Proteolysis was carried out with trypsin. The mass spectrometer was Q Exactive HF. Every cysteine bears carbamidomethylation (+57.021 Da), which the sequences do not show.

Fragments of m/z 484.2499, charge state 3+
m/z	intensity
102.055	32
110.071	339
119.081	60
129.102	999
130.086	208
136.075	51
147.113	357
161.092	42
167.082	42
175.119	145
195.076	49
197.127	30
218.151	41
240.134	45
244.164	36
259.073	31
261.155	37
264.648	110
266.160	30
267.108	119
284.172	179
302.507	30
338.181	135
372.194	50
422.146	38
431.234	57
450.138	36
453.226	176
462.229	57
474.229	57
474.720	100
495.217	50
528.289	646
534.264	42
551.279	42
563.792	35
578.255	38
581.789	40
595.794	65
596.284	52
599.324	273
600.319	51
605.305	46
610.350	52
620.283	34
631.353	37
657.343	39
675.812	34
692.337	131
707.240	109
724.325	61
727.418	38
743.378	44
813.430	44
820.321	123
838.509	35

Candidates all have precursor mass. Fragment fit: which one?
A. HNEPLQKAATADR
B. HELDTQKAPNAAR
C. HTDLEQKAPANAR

B: HELDTQKAPNAAR.

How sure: very strong
Annotated peaks:
175.119  y1
431.234  y4
528.289  y5
264.648  y5²⁺
599.324  y6
727.418  y7
657.343  y12²⁺
267.108  b2
495.217  b4
724.325  b6
462.229  b8²⁺
578.255  b5-H2O
453.226  b8-H2O²⁺
102.055  E immonium
110.071  H immonium